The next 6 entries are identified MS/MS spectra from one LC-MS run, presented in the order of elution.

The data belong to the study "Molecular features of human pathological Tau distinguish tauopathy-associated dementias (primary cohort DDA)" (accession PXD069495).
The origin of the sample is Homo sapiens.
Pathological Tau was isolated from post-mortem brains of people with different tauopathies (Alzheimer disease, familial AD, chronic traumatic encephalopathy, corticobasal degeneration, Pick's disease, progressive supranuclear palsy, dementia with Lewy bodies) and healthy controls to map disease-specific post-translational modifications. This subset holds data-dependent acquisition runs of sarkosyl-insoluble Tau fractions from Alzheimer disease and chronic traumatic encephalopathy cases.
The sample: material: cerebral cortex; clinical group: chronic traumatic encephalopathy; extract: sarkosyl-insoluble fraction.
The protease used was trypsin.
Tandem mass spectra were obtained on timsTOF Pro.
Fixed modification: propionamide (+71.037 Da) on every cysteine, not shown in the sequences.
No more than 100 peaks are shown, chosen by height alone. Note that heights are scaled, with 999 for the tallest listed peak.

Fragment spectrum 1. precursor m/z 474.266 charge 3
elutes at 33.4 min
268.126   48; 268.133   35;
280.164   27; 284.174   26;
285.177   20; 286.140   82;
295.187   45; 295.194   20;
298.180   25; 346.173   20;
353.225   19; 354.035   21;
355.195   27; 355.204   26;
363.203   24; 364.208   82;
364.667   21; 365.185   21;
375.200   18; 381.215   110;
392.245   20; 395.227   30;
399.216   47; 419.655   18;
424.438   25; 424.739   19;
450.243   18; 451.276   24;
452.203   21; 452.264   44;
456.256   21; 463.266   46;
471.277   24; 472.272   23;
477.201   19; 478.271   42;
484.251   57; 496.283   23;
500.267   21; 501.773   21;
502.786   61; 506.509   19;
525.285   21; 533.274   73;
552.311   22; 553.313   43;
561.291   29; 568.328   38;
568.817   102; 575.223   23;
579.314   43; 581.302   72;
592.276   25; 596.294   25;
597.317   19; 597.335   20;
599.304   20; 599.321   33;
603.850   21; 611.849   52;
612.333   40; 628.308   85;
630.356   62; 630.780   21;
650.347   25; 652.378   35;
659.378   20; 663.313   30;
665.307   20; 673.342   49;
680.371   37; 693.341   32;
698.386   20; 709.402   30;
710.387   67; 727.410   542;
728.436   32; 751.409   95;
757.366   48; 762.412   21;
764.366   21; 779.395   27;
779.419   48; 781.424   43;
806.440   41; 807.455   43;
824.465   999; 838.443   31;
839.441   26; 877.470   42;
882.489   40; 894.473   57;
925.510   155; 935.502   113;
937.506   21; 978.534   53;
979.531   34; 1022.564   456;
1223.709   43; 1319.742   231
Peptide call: TPSLPTPPTREPK (very high)
Molecular formula: C63H105N17O20; Monoisotopic mass: 1419.7722 Da; Species: Homo sapiens; Observed mass: 1419.776 Da
Annotated peaks: 630.36: y5, 727.41: y6, 364.21: y6++, 824.47: y7, 925.51: y8, 463.27: y8++, 1022.56: y9, 568.33: y10++, 611.85: y11++, 1319.74: y12, 286.14: b3, 399.22: b4, 496.28: b5, 597.32: b6, 355.20: y3-H2O, 709.40: y6-H2O, 710.39: y6-NH3, 355.20: y6-H2O++, 806.44: y7-H2O, 502.79: y9-H2O++, 268.13: b3-H2O, 381.22: b4-H2O, 478.27: b5-H2O, 579.31: b6-H2O, 395.23: int. PSLP, 452.26: int. PPTR, 484.25: int. PTRE, 581.30: int. PPTRE

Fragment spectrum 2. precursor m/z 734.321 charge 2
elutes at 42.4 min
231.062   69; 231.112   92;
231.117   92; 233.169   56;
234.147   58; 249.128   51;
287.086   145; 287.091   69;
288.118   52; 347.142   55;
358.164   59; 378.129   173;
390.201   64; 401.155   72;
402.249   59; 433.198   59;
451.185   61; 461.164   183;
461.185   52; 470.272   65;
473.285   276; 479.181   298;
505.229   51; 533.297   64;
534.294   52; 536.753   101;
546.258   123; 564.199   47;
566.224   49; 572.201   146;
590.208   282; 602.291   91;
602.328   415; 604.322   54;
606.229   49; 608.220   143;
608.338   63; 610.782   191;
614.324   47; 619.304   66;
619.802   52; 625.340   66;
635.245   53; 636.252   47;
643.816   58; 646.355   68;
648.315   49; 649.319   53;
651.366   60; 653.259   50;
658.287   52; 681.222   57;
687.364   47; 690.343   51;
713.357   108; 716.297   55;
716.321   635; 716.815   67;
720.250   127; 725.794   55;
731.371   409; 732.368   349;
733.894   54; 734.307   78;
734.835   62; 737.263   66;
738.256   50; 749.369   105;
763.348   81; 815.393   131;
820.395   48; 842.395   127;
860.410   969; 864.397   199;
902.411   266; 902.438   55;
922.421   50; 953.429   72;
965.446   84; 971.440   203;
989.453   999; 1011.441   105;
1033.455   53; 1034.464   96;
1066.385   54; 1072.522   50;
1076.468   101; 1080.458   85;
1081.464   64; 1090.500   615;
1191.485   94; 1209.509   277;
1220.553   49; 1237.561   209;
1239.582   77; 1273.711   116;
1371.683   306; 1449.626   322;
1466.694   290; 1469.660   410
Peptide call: NDFTEEEEAQVR selected as M+1 (high)
Molecular formula: C60H91N17O26; Monoisotopic mass: 1465.6321 Da; Observed mass: 1466.627 Da (M+1 peak)
Annotated peaks: 402.25: y3, 473.29: y4, 602.33: y5, 731.37: y6, 860.41: y7, 989.45: y8, 1090.50: y9, 1237.56: y10, 713.36: y6-H2O, 842.40: y7-H2O, 971.44: y8-H2O, 536.75: y9-H2O++, 1220.55: y10-NH3, 610.78: y10-NH3++, 461.16: b4-NH3, 590.21: b5-NH3, 732.37: y6 isotope

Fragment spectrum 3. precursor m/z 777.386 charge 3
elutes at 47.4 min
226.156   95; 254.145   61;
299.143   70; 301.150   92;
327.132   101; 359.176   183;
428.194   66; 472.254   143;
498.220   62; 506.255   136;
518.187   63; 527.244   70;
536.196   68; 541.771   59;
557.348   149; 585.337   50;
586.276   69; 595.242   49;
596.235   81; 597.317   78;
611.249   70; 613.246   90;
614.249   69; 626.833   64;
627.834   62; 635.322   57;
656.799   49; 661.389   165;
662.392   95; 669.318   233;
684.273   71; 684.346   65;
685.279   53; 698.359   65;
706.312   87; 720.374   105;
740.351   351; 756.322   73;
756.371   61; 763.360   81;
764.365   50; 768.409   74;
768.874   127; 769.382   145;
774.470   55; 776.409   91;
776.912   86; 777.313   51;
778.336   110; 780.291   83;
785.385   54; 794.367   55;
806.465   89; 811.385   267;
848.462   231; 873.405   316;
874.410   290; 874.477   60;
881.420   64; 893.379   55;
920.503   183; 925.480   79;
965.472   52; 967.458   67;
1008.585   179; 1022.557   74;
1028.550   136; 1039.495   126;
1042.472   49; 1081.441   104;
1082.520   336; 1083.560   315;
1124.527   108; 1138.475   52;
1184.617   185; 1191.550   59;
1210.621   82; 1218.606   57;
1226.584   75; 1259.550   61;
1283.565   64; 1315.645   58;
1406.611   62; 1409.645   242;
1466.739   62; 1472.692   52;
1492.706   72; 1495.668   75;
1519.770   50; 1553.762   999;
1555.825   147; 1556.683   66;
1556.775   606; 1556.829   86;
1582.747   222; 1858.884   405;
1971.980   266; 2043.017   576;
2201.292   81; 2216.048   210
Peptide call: LCALLYGDAEKPAESGGSQPPR (high)
Molecular formula: C100H160N28O34S; Monoisotopic mass: 2329.1372 Da; Species: Homo sapiens; Observed mass: 2329.136 Da
Annotated peaks: 698.36: y7, 785.39: y8, 1082.52: y11, 541.77: y11++, 1210.62: y12, 763.36: y15++, 1582.75: y16, 873.41: y17++, 1858.88: y18, 1971.98: y19, 2043.02: y20, 359.18: b3, 472.25: b4, 585.34: b5, 967.46: y10-H2O, 557.35: a5

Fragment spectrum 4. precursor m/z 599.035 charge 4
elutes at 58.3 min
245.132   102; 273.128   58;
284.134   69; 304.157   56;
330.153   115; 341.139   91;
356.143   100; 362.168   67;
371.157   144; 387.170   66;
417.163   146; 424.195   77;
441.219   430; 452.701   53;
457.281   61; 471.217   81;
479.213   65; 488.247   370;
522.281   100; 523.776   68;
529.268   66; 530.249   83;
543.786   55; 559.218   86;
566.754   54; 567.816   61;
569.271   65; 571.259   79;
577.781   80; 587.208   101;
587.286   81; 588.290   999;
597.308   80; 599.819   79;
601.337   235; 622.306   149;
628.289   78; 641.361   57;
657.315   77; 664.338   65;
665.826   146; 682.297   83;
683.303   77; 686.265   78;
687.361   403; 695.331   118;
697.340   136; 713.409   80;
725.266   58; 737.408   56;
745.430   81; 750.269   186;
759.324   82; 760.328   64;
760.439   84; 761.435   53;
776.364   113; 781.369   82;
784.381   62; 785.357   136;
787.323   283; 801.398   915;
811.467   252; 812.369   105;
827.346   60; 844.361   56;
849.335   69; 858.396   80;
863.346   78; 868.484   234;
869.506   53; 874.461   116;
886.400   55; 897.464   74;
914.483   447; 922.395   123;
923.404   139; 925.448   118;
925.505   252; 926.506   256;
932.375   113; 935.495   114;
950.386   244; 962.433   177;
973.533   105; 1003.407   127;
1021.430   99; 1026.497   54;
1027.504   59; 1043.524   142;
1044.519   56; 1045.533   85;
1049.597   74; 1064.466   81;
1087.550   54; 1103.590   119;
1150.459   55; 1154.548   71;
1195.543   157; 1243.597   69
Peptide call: TVM(+15.99)AHGCYLSAEELNVFHER (very high)
Molecular formula: C103H157N29O33S2; Monoisotopic mass: 2392.0940 Da; Species: Homo sapiens; Observed mass: 2392.111 Da
Annotated peaks: 304.16: y2, 441.22: y3, 588.29: y4, 687.36: y5, 801.40: y6, 914.48: y7, 1043.52: y8, 1243.60: y10, 622.31: y10++, 665.83: y11++, 787.32: b7, 950.39: b8, 424.20: y3-NH3, 571.26: y4-NH3, 784.38: y6-NH3, 897.46: y7-NH3, 1026.50: y8-NH3, 1154.55: y9-H2O, 577.78: y9-H2O++, 657.32: y11-NH3++, 330.15: b3-H2O, 932.38: b8-H2O, 566.75: b10-H2O++, 759.32: a7, 922.40: a8, 417.16: int. SAEE, 760.33: a7 isotope, 923.40: a8 isotope, 1027.50: y8-NH3 isotope, 1044.52: y8 isotope

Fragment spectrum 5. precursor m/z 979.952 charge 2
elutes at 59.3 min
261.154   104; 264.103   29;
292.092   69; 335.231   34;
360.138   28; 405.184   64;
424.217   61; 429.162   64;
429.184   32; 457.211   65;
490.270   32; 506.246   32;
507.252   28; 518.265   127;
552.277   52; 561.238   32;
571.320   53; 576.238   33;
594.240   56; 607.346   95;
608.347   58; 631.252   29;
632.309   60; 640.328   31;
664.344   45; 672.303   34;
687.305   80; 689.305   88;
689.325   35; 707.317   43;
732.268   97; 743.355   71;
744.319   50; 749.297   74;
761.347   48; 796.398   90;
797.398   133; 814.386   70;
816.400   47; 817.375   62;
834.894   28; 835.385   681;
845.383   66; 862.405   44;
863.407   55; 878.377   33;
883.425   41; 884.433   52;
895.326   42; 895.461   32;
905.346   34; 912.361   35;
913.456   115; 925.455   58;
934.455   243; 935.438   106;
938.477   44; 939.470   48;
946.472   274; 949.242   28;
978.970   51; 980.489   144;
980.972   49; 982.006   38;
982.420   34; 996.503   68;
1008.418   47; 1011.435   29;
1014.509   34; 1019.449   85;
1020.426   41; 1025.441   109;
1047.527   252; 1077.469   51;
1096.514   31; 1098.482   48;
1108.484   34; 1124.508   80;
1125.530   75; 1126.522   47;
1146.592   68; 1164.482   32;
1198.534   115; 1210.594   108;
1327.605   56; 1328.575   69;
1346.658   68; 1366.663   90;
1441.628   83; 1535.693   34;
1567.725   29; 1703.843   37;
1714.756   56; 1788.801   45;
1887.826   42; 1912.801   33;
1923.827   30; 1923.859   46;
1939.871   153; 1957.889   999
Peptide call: LMM(+15.99)NNEYIVPMTEETK (high)
Molecular formula: C83H135N19O29S3; Monoisotopic mass: 1957.8835 Da; Species: Homo sapiens; Observed mass: 1957.889 Da
Annotated peaks: 506.25: y4, 835.39: y7, 934.46: y8, 1047.53: y9, 1210.59: y10, 1567.73: y13, 1714.76: y14, 749.30: b6, 912.36: b7, 1025.44: b8, 1124.51: b9, 817.38: y7-H2O, 732.27: b6-NH3, 895.33: b7-NH3, 1008.42: b8-NH3, 1096.51: a9, 360.14: int. TEE

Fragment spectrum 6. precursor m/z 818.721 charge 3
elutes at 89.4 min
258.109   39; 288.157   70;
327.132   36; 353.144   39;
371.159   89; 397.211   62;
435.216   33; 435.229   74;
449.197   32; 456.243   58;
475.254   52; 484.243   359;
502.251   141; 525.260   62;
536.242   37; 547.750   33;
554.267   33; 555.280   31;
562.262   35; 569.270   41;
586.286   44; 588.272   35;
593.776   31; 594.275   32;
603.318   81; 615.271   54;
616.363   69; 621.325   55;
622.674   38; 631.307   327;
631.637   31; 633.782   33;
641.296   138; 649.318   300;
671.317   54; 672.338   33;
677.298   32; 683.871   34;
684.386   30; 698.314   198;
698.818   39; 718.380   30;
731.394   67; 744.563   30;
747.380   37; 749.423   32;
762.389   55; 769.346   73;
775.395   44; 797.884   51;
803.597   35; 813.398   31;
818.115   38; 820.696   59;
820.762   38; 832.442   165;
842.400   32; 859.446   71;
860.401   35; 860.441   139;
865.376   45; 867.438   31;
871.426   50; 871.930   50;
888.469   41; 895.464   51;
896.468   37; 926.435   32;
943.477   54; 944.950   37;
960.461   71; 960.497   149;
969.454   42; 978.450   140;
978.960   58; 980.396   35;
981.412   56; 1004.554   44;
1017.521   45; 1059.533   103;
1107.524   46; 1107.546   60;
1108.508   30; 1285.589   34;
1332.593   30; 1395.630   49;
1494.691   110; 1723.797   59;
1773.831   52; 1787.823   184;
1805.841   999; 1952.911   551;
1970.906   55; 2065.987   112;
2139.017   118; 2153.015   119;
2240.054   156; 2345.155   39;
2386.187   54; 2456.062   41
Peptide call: DVSSLFPDVVNCM(+15.99)QTDNLELK (very high)
Molecular formula: C104H168N26O38S2; Monoisotopic mass: 2453.1454 Da; Species: Homo sapiens; Observed mass: 2453.141 Da
Annotated peaks: 616.36: y5, 731.39: y6, 832.44: y7, 960.50: y8, 1107.55: y9, 554.27: y9++, 641.30: y10++, 1395.63: y11, 698.31: y11++, 1494.69: y12, 1805.84: y15, 1952.91: y16, 2065.99: y17, 2153.02: y18, 2240.05: y19, 502.25: b5, 649.32: b6, 960.46: b9, 1059.53: b10, 943.48: y8-NH3, 1787.82: y15-H2O, 371.16: b4-H2O, 484.24: b5-H2O, 631.31: b6-H2O, 621.33: a6, 288.16: int. SSL, 698.82: y11++ isotope